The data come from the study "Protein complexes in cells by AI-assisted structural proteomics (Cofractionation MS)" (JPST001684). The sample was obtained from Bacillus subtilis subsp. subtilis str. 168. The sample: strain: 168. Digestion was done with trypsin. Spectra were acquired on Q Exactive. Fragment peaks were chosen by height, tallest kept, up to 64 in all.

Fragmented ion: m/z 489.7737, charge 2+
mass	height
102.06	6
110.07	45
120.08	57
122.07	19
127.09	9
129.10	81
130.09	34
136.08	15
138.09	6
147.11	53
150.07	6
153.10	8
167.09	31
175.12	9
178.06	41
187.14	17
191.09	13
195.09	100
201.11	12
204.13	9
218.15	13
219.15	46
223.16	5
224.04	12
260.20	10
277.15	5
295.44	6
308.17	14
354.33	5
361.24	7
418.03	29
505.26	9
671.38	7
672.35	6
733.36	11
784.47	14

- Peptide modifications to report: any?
  No.

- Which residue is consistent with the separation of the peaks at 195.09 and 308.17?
  Between the peaks lies a gap of 113.08, matching leucine or isoleucine (L/I), for which the residue mass is 113.08.

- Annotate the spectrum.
  147.11 [y1], 260.20 [y2], 361.24 [y3], 671.38 [y5], 784.47 [y6], 195.09 [b2], 308.17 [b3], 129.10 [y1-H2O], 130.09 [y1-NH3], 167.09 [a2], 277.15 [IY internal], 110.07 [imm H], 120.08 [imm F], 136.08 [imm Y]

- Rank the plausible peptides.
  1. GHIYFTLK - almost certain

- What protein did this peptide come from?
  Exodeoxyribonuclease 7 large subunit (xseA, P54521), residues 44 to 51.

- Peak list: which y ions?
  y1, y2, y3, y5 and y6.

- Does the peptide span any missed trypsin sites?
  Missed cleavages: none.